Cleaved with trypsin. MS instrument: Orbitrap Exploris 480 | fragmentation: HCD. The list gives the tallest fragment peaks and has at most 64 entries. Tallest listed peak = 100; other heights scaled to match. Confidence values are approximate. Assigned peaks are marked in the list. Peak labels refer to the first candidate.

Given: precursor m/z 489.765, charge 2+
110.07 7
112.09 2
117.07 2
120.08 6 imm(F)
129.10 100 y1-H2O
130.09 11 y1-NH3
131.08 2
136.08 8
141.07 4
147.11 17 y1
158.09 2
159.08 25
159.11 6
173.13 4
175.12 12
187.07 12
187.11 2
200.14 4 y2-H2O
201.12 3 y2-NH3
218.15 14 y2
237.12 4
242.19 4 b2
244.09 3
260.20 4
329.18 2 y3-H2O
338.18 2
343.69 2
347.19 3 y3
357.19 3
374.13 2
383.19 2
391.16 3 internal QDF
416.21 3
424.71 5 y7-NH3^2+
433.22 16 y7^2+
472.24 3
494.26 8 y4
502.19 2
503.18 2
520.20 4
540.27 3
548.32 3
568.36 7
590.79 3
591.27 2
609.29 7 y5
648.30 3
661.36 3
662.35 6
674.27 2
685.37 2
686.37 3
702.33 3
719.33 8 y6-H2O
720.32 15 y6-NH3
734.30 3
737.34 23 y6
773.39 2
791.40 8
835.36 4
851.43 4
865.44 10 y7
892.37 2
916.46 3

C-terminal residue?
Lysine, i.e. K.

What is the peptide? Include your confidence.
IKQDFEAK, 0.99

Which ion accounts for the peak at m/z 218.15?
Assignment for m/z 218.15: y2, i.e. the last 2 residues (AK), charge 1+.

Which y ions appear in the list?
y1, y2, y3, y4, y5, y6 and y7.

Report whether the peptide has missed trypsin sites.
The count is 1, after K2.

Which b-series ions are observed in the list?
b2.